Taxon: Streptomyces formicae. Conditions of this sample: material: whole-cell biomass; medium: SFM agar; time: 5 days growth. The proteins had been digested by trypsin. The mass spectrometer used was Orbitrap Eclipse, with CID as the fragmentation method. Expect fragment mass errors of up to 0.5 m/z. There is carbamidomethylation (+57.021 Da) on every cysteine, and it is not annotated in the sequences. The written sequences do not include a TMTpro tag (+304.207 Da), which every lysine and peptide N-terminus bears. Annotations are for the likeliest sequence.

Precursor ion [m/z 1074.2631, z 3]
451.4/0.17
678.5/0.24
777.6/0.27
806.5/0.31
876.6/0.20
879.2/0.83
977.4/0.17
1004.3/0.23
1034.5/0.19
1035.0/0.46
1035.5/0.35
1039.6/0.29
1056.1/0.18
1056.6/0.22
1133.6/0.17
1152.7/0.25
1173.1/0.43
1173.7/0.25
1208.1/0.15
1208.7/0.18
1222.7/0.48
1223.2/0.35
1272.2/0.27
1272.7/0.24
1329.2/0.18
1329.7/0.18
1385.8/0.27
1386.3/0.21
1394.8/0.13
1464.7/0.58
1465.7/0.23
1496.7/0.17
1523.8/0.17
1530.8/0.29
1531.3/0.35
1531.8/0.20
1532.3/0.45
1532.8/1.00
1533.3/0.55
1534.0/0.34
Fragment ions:
451.4 → y1 +K
678.5 → y3 +NL
777.6 → y4 +V
876.6 → y5 +V
1039.6 → y6 +Y
1152.7 → y7 +L
879.2 → y10^2+ +GKD
1208.7 → y16^2+
806.5 → b5
1034.5 → b7 +VE
1133.6 → b8 +V
1464.7 → b11 +SED
977.4 → b13^2+ +GK
1035.0 → b14^2+ +D
1173.1 → b16^2+ +LY
1222.7 → b17^2+ +V
1272.2 → b18^2+ +V
1329.7 → b19^2+ +N
1465.7 → b11 M+1
Call: ESLGDVEVSEDGKDLYVVNLK (0.99)
PTMs: only the fixed ones
Formula: C124[13C]21H237N27[15N]6O47
Monoisotopic mass: 3219.7696 Da
Mass error: -0.7 ppm
Source protein: SD-repeat containing protein B domain-containing protein (KY5_0206c, A0A291Q152)
Location: 293-313
Protein's organism: Streptomyces formicae
Precursor neutral mass: 3219.767 Da